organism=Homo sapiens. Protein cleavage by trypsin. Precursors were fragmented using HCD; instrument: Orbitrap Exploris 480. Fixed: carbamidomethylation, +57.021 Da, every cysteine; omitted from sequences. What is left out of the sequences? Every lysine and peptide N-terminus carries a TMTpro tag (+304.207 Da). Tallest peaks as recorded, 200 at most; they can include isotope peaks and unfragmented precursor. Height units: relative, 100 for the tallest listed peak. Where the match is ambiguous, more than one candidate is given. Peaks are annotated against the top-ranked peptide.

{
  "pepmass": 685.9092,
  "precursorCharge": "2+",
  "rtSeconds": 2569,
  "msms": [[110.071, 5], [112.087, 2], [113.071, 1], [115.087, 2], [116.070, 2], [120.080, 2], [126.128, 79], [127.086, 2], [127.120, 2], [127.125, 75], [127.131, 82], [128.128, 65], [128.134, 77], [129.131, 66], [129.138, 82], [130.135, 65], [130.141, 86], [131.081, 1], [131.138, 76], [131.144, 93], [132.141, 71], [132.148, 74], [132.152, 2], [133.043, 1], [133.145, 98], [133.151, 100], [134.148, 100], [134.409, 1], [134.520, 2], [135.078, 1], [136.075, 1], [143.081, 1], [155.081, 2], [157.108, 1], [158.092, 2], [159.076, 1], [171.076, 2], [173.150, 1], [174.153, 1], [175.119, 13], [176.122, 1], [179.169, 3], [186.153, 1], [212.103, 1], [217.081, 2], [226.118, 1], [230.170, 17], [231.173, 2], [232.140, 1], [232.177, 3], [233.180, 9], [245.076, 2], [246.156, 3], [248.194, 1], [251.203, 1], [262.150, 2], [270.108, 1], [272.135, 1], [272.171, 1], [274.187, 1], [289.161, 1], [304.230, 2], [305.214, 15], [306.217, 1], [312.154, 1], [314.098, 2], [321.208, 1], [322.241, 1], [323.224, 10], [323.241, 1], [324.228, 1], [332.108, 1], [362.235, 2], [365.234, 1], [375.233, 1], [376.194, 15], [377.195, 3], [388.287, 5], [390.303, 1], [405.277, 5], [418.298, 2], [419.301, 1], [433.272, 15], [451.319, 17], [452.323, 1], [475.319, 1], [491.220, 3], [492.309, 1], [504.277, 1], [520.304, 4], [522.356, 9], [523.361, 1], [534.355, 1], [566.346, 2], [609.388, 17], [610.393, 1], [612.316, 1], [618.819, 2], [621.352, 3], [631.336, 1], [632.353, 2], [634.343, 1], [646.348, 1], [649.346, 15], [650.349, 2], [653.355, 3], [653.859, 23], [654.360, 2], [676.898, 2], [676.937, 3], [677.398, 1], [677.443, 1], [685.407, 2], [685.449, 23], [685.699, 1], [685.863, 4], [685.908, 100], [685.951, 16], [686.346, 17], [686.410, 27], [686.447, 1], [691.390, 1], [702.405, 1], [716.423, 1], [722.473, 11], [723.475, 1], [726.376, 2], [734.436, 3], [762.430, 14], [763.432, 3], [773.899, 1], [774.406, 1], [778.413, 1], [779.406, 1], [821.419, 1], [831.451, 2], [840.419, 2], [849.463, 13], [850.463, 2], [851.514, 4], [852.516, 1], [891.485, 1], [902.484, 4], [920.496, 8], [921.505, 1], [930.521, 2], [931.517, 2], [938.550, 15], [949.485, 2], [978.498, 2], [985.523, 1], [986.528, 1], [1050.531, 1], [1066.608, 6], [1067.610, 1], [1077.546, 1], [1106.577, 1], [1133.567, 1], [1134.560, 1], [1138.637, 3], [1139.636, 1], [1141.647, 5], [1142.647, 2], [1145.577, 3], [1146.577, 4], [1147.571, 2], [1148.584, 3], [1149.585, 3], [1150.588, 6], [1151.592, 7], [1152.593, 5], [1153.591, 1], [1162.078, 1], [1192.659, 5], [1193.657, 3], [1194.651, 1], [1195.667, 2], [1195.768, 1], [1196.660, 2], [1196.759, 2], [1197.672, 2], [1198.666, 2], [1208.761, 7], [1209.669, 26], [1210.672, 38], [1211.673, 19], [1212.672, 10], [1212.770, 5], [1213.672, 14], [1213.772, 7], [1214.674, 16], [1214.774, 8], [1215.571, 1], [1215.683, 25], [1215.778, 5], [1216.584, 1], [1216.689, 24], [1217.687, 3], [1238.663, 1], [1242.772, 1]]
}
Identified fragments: 451.319 (y1 +K) | 522.356 (y2 +A) | 609.388 (y3 +S) | 722.473 (y4 +L) | 851.514 (y5 +E) | 938.550 (y6 +S) | 433.272 (b1 +Q) | 520.304 (b2 +S) | 649.346 (b3 +E) | 762.430 (b4 +L) | 849.463 (b5 +S) | 920.496 (b6 +A) | 631.336 (b3-H2O) | 831.451 (b5-H2O) | 902.484 (b6-H2O) | 405.277 (a1) | 492.309 (a2) | 621.352 (a3) | 734.436 (a4) | 676.898 (prec-H2O++) | 685.908 (prec++) | 305.214 (cleaved tag) | 126.128 (reporter ion) | 127.120 (reporter ion) | 127.125 (reporter ion) | 127.131 (reporter ion) | 128.128 (reporter ion) | 128.134 (reporter ion) | 129.131 (reporter ion) | 129.138 (reporter ion) | 130.135 (reporter ion) | 130.141 (reporter ion) | 131.138 (reporter ion) | 131.144 (reporter ion) | 132.141 (reporter ion) | 132.148 (reporter ion) | 132.152 (reporter ion) | 133.145 (reporter ion) | 133.151 (reporter ion) | 134.148 (reporter ion) | 306.217 (cleaved tag 13C) | 452.323 (y1 13C) | 523.361 (y2 13C) | 610.393 (y3 13C) | 650.349 (b3 13C) | 677.398 (prec-H2O++ 13C) | 686.410 (prec++ 13C) | 723.475 (y4 13C) | 763.432 (b4 13C) | 850.463 (b5 13C) | 852.516 (y5 13C) | 921.505 (b6 13C)
Candidate: QSELSAK (prob. 0.99)
Precursor error: -1.7 ppm; Share of listed intensity explained: 73%; Bonds covered: 6 of 6; From protein: Apolipoprotein C-I (APOC1, P02654); Position in protein: 57-63; Organism: Homo sapiens; Stretches of unproven order: none